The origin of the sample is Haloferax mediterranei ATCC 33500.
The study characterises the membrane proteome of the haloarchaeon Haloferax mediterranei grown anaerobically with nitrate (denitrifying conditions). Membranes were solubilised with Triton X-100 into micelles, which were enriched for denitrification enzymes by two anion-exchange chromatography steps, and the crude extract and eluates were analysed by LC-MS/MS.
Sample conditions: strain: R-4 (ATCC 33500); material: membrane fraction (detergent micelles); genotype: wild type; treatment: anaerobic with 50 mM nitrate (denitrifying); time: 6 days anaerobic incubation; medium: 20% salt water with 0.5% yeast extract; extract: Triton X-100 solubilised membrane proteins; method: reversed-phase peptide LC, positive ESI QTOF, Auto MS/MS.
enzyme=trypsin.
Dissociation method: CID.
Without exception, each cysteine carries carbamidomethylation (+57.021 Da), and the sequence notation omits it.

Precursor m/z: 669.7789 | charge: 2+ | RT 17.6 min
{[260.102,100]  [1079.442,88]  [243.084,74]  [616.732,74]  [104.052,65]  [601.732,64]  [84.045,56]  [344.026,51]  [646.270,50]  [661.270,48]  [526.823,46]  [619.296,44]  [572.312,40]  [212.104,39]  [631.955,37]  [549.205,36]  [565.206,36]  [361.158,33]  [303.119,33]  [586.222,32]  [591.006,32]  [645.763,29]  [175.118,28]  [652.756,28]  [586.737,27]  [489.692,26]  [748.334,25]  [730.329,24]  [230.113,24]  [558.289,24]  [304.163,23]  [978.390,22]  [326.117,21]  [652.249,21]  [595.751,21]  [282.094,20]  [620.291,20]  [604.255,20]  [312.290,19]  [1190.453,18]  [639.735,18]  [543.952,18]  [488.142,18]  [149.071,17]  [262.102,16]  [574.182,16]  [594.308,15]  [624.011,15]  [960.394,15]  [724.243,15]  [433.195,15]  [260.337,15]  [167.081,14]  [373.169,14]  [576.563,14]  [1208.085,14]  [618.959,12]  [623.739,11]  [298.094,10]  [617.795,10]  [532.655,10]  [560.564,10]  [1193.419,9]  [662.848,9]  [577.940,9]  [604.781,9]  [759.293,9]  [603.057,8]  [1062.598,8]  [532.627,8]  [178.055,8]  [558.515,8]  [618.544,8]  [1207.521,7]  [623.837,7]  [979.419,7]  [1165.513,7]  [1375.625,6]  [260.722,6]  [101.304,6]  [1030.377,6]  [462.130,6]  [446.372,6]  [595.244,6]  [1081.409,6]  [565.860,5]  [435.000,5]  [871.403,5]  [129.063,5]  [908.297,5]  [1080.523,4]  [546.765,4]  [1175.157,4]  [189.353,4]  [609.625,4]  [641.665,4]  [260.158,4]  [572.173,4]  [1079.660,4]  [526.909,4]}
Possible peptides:
- MQTDDESVEER, probability 0.99
Formula: C51H83N15O25S
Theoretical neutral mass: 1337.5405 Da
Explained intensity: 38%
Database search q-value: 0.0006
Stretches of unproven order: S7-V8
Annotated peaks: 260.102: b2 | 1079.442: y9 | 243.084: b2-NH3 | 104.052: immonium M | 84.045: immonium E-H2O | 661.270: p-NH3++ | 619.296: y5 | 361.158: b3 | 175.118: y1 | 489.692: y8++ | 748.334: y6 | 730.329: y6-H2O | 304.163: y2 | 978.390: y8 | 595.751: y10-NH3++ | 604.255: y10++ | 1190.453: y10-NH3 | 574.182: b5-NH3 | 960.394: y8-H2O | 433.195: y3 | 1207.521: y10 | 595.244: y10-H2O++